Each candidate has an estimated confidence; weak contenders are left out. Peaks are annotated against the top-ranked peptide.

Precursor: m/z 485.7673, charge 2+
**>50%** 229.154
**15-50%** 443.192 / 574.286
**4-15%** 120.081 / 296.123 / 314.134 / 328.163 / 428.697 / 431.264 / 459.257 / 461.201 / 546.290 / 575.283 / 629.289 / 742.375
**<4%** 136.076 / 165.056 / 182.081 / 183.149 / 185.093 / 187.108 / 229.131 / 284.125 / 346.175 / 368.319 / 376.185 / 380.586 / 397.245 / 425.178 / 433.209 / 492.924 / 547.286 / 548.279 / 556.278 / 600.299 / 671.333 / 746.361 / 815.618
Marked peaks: 120.08 (imm F), 185.09 (a2), 229.15 (y2), 296.12 (b3-H2O), 314.13 (b3), 328.16 (int(PTF-H2O)), 346.18 (int(PTF)), 397.25 (y4), 433.21 (a4), 443.19 (b4-H2O), 459.26 (int(PTFI)), 461.20 (b4), 546.29 (a5), 556.28 (b5-H2O), 574.29 (b5), 671.33 (b6), 742.38 (b7)
Proposed peptide: DPTFIPAPI
Assignment confidence: confident, 98%
Chemical formula: C47H71N9O13
Theoretical neutral mass: 969.5171 Da
Precursor error: +3.0 ppm
Matched intensity: 80%
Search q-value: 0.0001
Protein: Angiotensinogen (AGT, P01019)
Protein's organism: Homo sapiens
Peptide ends: one end was not made by the enzyme
Stretches of unproven order: D1-T3, P8-I9

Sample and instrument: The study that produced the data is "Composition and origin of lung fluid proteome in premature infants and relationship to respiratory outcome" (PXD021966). Sample origin: Homo sapiens. Sample details: material: tracheal aspirate; clinical group: intubated premature infant with lung injury. Proteolytic enzyme: trypsin. Fragmentation was carried out by HCD, with Q Exactive as the instrument.